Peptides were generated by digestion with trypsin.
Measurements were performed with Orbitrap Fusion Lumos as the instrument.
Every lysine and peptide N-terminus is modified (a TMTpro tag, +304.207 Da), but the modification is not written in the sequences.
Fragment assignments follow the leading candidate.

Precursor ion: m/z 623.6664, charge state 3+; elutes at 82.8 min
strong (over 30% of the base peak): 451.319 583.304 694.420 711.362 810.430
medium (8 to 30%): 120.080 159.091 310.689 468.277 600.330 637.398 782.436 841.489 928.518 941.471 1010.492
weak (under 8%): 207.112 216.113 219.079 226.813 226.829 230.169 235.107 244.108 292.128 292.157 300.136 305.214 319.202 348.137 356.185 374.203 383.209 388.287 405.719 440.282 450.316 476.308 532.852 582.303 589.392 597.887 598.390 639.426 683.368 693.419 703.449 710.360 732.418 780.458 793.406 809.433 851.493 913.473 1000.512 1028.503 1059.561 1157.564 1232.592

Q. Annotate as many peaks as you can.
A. 120.080 = imm. F; 159.091 = imm. W; 207.112 = int SF-CO; 216.113 = int GW-CO; 219.079 = int MS; 235.107 = int SF; 244.108 = int GW; 292.128 = int SFG; 305.214 = intact tag; 310.689 = y2-NH3^2; 319.202 = y2^2; 440.282 = a1; 451.319 = y1; 468.277 = b1; 583.304 = b2; 637.398 = y2; 683.368 = a3; 694.420 = y3; 711.362 = b3; 782.436 = a4; 793.406 = b4-NH3; 810.430 = b4; 841.489 = y4; 913.473 = a5; 928.518 = y5; 941.471 = b5; 1000.512 = a6; 1010.492 = b6-H2O; 1028.503 = b6; 1059.561 = y6; 1157.564 = b7-H2O; 1232.592 = b8

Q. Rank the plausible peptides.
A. YDQVMSFGWK
Certainty: 99%

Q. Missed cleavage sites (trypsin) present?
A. No.